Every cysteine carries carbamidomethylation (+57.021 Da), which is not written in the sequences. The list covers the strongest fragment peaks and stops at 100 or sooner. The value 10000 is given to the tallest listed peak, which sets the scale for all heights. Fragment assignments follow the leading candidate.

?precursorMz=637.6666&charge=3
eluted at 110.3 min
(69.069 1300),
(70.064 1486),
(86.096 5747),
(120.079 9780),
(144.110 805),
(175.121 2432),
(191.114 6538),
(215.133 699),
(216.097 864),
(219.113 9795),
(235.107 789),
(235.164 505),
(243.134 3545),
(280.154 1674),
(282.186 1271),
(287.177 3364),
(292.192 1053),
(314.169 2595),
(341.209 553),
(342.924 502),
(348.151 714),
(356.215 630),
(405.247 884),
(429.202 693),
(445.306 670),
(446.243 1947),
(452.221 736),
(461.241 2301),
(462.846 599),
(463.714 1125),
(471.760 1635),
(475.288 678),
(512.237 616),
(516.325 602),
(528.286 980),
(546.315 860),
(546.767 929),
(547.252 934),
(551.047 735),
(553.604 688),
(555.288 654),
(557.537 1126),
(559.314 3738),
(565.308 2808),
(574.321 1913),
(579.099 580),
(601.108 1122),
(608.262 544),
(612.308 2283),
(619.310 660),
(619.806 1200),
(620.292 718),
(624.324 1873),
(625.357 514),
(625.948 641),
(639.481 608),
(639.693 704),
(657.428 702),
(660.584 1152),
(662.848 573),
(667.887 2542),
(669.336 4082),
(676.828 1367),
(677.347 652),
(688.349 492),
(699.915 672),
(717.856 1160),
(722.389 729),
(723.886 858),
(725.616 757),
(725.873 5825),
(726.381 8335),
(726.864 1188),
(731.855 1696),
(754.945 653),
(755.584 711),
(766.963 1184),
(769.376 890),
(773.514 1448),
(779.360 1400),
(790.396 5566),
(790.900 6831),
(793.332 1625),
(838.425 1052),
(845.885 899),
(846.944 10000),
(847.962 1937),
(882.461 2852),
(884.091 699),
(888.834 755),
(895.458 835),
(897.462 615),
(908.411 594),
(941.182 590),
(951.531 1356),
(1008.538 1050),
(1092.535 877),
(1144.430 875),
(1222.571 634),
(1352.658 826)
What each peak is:
y1 175.121
y4 446.243
y5 559.314
y6 688.349
y11(2+) 619.806
y12(2+) 669.336
y13(2+) 725.873
y14(2+) 790.396
y15(2+) 846.944
y16(2+) 882.461
b2 219.113
b4 461.241
b5 574.321
b8 895.458
b9 1008.538
b12 1352.658
y4-NH3 429.202
y15-NH3(2+) 838.425
internal-TN 216.097
internal-LE 243.134
internal-ALE 314.169
imm L/I 86.096
imm F 120.079
y13(2+) iso1 726.381
y14(2+) iso1 790.900
Best match: FALEIVEAITNEIGVDR with a sodium ion in place of a proton (+21.982 Da); the site is not settled (high)
Protein: Putative 12-oxophytodienoate reductase 11 (L484_014299, W9S0R4) | Location: 215-231

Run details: Sample: Morus alba. Experimental condition: material: suspension culture cells; extract: total protein, phenol extraction, tryptic digest. The digestion used trypsin. Instrument: 6550 iFunnel Q-TOF LC/MS (fragmentation by CID).